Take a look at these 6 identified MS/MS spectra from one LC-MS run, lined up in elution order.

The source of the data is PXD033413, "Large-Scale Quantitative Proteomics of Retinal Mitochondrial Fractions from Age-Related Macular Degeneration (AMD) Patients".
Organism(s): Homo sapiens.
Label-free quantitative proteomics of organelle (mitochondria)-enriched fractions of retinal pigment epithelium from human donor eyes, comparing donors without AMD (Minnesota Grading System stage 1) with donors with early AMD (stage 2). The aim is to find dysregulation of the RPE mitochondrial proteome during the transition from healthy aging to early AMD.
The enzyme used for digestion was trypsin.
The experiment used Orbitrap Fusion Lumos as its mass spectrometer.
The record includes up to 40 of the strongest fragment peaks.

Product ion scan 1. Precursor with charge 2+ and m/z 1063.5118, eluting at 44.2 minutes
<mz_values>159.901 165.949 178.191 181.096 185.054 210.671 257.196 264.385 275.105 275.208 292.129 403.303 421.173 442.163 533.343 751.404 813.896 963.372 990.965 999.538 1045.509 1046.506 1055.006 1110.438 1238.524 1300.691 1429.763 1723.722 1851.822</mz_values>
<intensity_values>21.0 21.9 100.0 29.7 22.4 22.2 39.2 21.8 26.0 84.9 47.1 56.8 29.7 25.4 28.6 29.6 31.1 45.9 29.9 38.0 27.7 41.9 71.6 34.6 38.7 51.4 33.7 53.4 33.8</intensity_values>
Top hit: YQEEFEHFQQELDKKK
Confidence: 99%
Calculated monoisotopic mass: 2125.0116 Da
Error: -1.2 ppm
Matched intensity: 50%
Cleavages seen: 6 of 15
Observed mass: 2125.009 Da
Peak annotations: 275.208 (y2), 403.303 (y3), 1300.691 (y10), 292.129 (b2), 421.173 (b3), 1238.524 (b9), 1723.722 (b13), 1851.822 (b14), 257.196 (y2-H2O), 999.538 (y8-NH3), 275.105 (b2-NH3), 1055.006 (precursor-NH3 2+)

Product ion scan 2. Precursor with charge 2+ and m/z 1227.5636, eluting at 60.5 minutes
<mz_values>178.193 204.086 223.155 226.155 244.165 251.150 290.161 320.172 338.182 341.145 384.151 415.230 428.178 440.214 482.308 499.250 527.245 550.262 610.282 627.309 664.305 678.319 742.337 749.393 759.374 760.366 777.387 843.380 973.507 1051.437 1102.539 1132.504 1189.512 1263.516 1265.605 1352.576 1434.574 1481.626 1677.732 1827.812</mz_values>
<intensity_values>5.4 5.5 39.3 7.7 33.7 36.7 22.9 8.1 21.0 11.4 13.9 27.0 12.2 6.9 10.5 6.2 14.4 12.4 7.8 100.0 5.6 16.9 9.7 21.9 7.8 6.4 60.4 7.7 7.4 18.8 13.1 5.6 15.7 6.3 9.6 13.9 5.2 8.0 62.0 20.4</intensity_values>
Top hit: HISPDQVPVEYGGTMTDPDGNPK
Confidence: 99%
Calculated monoisotopic mass: 2453.1169 Da
Error: -1.7 ppm
Matched intensity: 86%
Cleavages seen: 14 of 22
Observed mass: 2453.113 Da
Peak annotations: 244.165 (y2), 415.230 (y4), 627.309 (y6), 742.337 (y7), 843.380 (y8), 1132.504 (y11), 1189.512 (y12), 1352.576 (y13), 1481.626 (y14), 1677.732 (y16), 251.150 (b2), 338.182 (b3), 550.262 (b5), 678.319 (b6), 777.387 (b7), 973.507 (b9), 1102.539 (b10), 1265.605 (b11), 1827.812 (b17), 226.155 (y2-H2O), 610.282 (y6-NH3), 320.172 (b3-H2O), 759.374 (b7-H2O), 760.366 (b7-NH3), 223.155 (a2), 749.393 (a7), 341.145 (PDQ internal), 384.151 (PDGN internal), 428.178 (SPDQ internal), 440.214 (PDQV internal)

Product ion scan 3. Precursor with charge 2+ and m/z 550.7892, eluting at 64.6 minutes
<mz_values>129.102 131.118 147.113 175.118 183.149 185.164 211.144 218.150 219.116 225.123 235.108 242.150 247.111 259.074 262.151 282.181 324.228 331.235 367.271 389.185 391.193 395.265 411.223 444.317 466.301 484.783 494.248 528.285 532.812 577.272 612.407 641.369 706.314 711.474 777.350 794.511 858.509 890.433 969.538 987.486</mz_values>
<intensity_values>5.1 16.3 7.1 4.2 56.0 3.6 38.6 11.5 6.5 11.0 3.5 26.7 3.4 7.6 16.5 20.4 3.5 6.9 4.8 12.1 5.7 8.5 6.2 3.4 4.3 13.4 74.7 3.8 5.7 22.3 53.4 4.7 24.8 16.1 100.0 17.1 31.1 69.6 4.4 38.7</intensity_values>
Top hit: IPLAEWESR
Confidence: 99%
Calculated monoisotopic mass: 1099.5662 Da
Error: -2.1 ppm
Matched intensity: 64%
Cleavages seen: 8 of 8
Observed mass: 1099.564 Da
Peak annotations: 175.118 (y1), 262.151 (y2), 391.193 (y3), 577.272 (y4), 706.314 (y5), 777.350 (y6), 890.433 (y7), 987.486 (y8), 494.248 (y8 2+), 211.144 (b2), 324.228 (b3), 395.265 (b4), 183.149 (a2), 367.271 (a4), 282.181 (PLA internal), 411.223 (PLAE internal)

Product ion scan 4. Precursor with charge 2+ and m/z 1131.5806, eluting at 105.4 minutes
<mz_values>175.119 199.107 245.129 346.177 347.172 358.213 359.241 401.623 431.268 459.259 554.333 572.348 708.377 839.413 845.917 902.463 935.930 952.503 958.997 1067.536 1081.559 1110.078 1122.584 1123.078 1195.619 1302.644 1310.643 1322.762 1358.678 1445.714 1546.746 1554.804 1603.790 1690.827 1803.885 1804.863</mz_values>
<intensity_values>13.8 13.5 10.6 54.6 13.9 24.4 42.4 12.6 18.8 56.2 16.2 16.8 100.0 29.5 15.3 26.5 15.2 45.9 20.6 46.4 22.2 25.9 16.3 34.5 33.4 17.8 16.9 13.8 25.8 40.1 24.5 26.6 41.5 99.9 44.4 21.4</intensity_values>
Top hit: TPFLLSGTSYKDLMPHDLAR
Confidence: 99%
Calculated monoisotopic mass: 2261.1514 Da
Error: -2.1 ppm
Matched intensity: 87%
Cleavages seen: 15 of 19
Observed mass: 2261.147 Da
Peak annotations: 175.119 (y1), 359.241 (y3), 708.377 (y6), 839.413 (y7), 952.503 (y8), 1358.678 (y11), 1445.714 (y12), 1546.746 (y13), 1603.790 (y14), 1690.827 (y15), 845.917 (y15 2+), 1803.885 (y16), 902.463 (y16 2+), 958.997 (y17 2+), 199.107 (b2), 346.177 (b3), 459.259 (b4), 572.348 (b5), 1067.536 (b10), 1195.619 (b11), 1310.643 (b12), 1554.804 (b14), 554.333 (b5-H2O), 431.268 (a4), 1122.584 (precursor-H2O 2+), 1123.078 (precursor-NH3 2+), 245.129 (PF internal), 358.213 (PFL internal)

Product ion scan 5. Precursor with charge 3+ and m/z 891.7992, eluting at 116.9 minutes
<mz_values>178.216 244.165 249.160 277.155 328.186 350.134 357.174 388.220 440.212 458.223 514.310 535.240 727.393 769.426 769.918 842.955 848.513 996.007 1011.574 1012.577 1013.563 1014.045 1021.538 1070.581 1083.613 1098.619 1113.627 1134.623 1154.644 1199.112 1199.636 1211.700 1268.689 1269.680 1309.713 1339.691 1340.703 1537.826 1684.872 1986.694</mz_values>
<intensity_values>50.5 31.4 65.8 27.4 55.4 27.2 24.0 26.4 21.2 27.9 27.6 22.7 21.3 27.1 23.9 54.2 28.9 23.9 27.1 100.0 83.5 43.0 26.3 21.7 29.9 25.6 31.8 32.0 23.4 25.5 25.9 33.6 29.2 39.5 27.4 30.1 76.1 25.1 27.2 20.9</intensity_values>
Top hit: LYEEINQVFGNGPVTPEKIEQLR
Confidence: 90%
Calculated monoisotopic mass: 2672.3810 Da
Error: -1.9 ppm
Matched intensity: 32%
Cleavages seen: 7 of 22
Observed mass: 2672.376 Da
Peak annotations: 1012.577 (y8), 1113.627 (y9), 1537.826 (y14), 769.426 (y14 2+), 1684.872 (y15), 842.955 (y15 2+), 1134.623 (y20 2+), 1199.112 (y21 2+), 277.155 (b2), 535.240 (b4), 249.160 (a2)

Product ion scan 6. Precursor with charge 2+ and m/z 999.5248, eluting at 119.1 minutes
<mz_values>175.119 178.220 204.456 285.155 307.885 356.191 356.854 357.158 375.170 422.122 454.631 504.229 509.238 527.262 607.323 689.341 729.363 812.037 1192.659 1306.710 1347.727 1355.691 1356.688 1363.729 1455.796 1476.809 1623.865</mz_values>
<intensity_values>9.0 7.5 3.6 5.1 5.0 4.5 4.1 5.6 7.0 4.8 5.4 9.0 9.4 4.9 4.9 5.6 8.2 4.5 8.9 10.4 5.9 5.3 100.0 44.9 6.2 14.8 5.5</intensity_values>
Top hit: MAATFIGNSTAIQELFKR
Confidence: 90%
Calculated monoisotopic mass: 1997.0404 Da
Error: -2.7 ppm
Matched intensity: 39%
Cleavages seen: 6 of 17
Observed mass: 1997.035 Da
Peak annotations: 175.119 (y1), 1192.659 (y10), 1306.710 (y11), 1363.729 (y12), 1476.809 (y13), 1623.865 (y14), 375.170 (b4), 357.158 (b4-H2O), 504.229 (b5-H2O), 285.155 (IGN internal)